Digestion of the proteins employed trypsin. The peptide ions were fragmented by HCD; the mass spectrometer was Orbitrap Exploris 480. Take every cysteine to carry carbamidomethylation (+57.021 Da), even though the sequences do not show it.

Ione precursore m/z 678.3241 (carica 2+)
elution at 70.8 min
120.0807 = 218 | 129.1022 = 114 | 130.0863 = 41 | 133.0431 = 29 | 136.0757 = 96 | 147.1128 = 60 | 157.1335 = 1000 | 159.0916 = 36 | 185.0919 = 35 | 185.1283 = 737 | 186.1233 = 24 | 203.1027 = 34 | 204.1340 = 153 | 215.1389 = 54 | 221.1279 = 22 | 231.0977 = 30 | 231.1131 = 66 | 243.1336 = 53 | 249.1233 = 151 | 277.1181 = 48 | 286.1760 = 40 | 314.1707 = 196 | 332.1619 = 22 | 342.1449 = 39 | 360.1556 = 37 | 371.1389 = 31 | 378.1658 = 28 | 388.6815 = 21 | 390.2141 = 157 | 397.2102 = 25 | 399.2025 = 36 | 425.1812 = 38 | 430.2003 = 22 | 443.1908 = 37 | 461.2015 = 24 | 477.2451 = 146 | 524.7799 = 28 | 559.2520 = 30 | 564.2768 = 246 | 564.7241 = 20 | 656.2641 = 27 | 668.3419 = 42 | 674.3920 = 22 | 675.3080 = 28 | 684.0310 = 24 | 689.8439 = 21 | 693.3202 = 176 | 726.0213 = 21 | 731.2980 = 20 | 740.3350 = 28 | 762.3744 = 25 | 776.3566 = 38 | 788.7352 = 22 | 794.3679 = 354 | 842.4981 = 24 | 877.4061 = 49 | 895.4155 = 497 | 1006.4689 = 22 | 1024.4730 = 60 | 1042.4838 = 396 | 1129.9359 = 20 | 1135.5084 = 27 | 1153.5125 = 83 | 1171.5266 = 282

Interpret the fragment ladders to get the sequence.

Precursor m/z 678.3241, charge 2+, neutral mass 1354.634 Da.

y series, C-terminal residue first, counted from water plus a proton (19.018):
y1 147.1128: +128.0950 = K
y2 204.1340: +57.0212 = G
y3 390.2141: +186.0801 = W
y4 477.2451: +87.0310 = S
y5 564.2768: +87.0317 = S
y6 693.3202: +129.0434 = E
y7 794.3679: +101.0477 = T
y8 895.4155: +101.0476 = T
y9 1042.4838: +147.0683 = F
y10 1171.5266: +129.0428 = E
Delta (MH+ - last y): 184.11 = maybe A + L/I; order not shown

Reading the b ions from the N-terminus, with a proton (1.007) as the start:
b2 185.1283: +184.1210 = maybe A + L/I; order not shown
b3 314.1707: +129.0424 = E

Result: [184.1210 Da]EFTTESSWGK, incomplete where a mass is shown.

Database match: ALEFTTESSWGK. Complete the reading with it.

The gap of 184.1210 is AL, calculated 184.121.
Peptide mass: 1354.640 Da (calculated).

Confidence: 0.90
Interpreted peaks:
147.1128 → y1
204.1340 → y2
390.2141 → y3
477.2451 → y4
564.2768 → y5
693.3202 → y6
794.3679 → y7
895.4155 → y8
1042.4838 → y9
1171.5266 → y10
185.1283 → b2
314.1707 → b3
129.1022 → y1-H2O
130.0863 → y1-NH3
186.1233 → y2-H2O
675.3080 → y6-H2O
776.3566 → y7-H2O
388.6815 → y7-H2O++
877.4061 → y8-H2O
1024.4730 → y9-H2O
1153.5125 → y10-H2O
157.1335 → a2
286.1760 → a3
185.0919 → TT-H2O internal
203.1027 → TT internal
215.1389 → LE-CO internal
221.1279 → FT-CO internal
231.0977 → TE internal
231.1131 → FT-H2O internal
243.1336 → LE internal
249.1233 → FT internal
277.1181 → EF internal
360.1556 → EFT-H2O internal
378.1658 → EFT internal
120.0807 → Imm-F
159.0916 → Imm-W